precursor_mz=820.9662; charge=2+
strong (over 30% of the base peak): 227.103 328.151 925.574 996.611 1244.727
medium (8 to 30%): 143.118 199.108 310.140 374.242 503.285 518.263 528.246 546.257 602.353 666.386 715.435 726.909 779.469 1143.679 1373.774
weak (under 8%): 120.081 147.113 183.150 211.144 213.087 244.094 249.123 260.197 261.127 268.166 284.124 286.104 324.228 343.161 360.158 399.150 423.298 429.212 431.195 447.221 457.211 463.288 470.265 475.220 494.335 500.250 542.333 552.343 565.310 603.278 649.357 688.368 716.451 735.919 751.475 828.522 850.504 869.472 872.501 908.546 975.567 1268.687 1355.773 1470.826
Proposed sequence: GLPETFAPLLVENIK - very high
Formula: C77H125N17O22
Calculated monoisotopic mass: 1639.9185 Da
Precursor mass error: -0.4 ppm
Explained intensity: 81%
Cleavages seen: 13 of 14
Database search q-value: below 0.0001
Species: Gibberella zeae
Residues whose order the peaks leave open: G1-L2
Assignments:
| m/z | ion |
|---|---|
| 120.081 | imm(F) |
| 143.118 | a(2) |
| 147.113 | y(1) |
| 183.150 | int(LP-CO) |
| 199.108 | int(PE-CO) |
| 211.144 | int(LP) |
| 227.103 | int(PE) |
| 244.094 | int(EN) |
| 249.123 | int(TF) |
| 260.197 | y(2) |
| 268.166 | b(3) |
| 310.140 | int(PET-H2O) |
| 324.228 | int(PLL) |
| 328.151 | int(PET) |
| 343.161 | int(VEN) |
| 374.242 | y(3) |
| 423.298 | int(PLLV) |
| 463.288 | y(8)^2 |
| 475.220 | int(PETF) |
| 503.285 | y(4) |
| 546.257 | int(PETFA) |
| 552.343 | int(PLLVE) |
| 602.353 | y(5) |
| 666.386 | int(PLLVEN) |
| 715.435 | y(6) |
| 726.909 | y(13)-H2O^2 |
| 735.919 | y(13)^2 |
| 828.522 | y(7) |
| 908.546 | y(8)-NH3 |
| 925.574 | y(8) |
| 996.611 | y(9) |
| 1143.679 | y(10) |
| 1244.727 | y(11) |
| 1355.773 | y(12)-H2O |
| 1373.774 | y(12) |
| 1470.826 | y(13) |

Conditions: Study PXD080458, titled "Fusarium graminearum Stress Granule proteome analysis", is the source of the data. Organism(s): Fusarium graminearum. Conditions of this sample: extract: stress granule-enriched fraction. The enzyme used for digestion was trypsin. Mass spectrometer: Q Exactive.